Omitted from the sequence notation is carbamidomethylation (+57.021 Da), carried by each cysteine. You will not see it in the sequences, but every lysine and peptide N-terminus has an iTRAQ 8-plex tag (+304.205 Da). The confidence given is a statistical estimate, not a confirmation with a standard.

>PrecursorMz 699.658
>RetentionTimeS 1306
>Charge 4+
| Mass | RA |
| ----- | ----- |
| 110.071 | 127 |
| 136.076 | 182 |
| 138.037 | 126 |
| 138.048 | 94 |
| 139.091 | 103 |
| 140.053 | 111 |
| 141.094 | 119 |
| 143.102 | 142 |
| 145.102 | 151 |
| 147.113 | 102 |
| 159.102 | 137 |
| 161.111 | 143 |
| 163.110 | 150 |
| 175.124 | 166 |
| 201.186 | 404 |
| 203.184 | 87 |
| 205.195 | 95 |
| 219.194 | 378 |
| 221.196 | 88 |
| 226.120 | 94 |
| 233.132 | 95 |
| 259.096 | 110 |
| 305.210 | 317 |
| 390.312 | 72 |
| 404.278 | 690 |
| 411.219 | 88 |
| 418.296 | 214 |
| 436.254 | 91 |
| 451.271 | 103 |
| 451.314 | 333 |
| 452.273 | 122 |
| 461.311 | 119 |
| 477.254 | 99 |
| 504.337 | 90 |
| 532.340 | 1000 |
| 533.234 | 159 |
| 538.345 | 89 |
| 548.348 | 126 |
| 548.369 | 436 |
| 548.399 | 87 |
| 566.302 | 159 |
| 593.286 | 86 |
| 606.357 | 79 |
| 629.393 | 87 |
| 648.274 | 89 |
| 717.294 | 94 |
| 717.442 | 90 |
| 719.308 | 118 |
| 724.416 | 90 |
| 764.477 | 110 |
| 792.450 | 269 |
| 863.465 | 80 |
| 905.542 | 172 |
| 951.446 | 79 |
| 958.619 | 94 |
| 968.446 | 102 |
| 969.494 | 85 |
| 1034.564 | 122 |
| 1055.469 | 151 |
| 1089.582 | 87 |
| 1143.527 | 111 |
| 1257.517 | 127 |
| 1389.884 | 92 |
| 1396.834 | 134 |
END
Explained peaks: 451.314 -> y(1), 548.369 -> y(2), 418.296 -> b(1), 532.340 -> b(2), 629.393 -> b(3), 792.450 -> b(4), 905.542 -> b(5), 1034.564 -> b(6), 504.337 -> a(2), 136.076 -> Imm-Y, 305.210 -> intact tag
Peptide call: LNPYLESGQVKPVVDPK, 99%
Mods: only the fixed ones
Elemental formula: C107[13C]21H211N30[15N]3O35
Bonds covered: 8 of 16
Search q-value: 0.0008
Measured neutral mass: 2794.603 Da
Order not shown by the fragments: S7-D15

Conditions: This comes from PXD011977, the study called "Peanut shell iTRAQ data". Species of origin: Arachis hypogaea. Experimental condition: run type: fraction series; material: shell; extract: high-pH reversed-phase peptide fraction; itraq channels: mixed treatment conditions. Cleavage enzyme: trypsin. Instrument: TripleTOF 5600.